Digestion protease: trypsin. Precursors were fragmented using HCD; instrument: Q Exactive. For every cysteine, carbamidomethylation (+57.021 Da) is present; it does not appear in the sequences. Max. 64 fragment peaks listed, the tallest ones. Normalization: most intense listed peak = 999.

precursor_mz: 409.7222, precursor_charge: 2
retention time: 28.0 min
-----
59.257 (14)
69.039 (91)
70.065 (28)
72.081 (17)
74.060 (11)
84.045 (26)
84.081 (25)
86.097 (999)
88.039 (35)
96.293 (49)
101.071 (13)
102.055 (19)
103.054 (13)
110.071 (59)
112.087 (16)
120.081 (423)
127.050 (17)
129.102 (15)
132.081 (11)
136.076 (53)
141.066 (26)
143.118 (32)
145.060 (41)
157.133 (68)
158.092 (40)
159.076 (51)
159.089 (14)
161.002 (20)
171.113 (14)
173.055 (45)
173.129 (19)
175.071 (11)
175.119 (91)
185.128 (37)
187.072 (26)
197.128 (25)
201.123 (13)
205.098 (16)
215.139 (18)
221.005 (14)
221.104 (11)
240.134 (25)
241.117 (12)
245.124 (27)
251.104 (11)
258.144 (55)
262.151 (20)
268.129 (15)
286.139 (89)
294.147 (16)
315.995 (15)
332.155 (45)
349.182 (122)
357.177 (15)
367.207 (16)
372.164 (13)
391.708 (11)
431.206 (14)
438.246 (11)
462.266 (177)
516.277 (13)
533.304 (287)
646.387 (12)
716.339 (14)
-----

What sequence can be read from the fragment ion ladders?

The precursor appears at m/z 409.7222 with charge 2+; its neutral mass is 817.430 Da.

Beginning at water plus a proton (19.018), read the y ions from the C-terminus:
y1 175.119: +156.101 = R
y2 262.151: +87.032 = S
y3 349.182: +87.031 = S
y4 462.266: +113.084 = L/I
y5 533.304: +71.038 = A
y6 646.387: +113.083 = L/I
Between the last y ion and the whole peptide (MH+): 172.05 = possibly D + G

Reading the b ions from the N-terminus, with a proton (1.007) as the start:
b2 173.055: +172.048 = possibly D + G
b3 286.139: +113.084 = L/I
b4 357.177: +71.038 = A

Partial sequence: (172.048 Da)LALSSR. L stands for leucine or isoleucine, which have the same mass.

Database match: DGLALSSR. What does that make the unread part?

172.048: DG, 172.048 by calculation
Peptide mass: 817.429 Da (calculated).

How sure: 99%
Marked peaks: 175.119 y1, 262.151 y2, 349.182 y3, 462.266 y4, 533.304 y5, 646.387 y6, 173.055 b2, 286.139 b3, 357.177 b4, 158.092 y1-NH3, 245.124 y2-NH3, 332.155 y3-NH3, 516.277 y5-NH3, 268.129 b3-H2O, 88.039 a1, 145.060 a2, 258.144 a3, 143.118 int GL-CO, 157.133 int LA-CO, 171.113 int GL, 173.129 int LS-CO, 175.071 int SS, 185.128 int LA, 201.123 int LS, 86.097 immonium L/I, 112.087 immonium R-NH3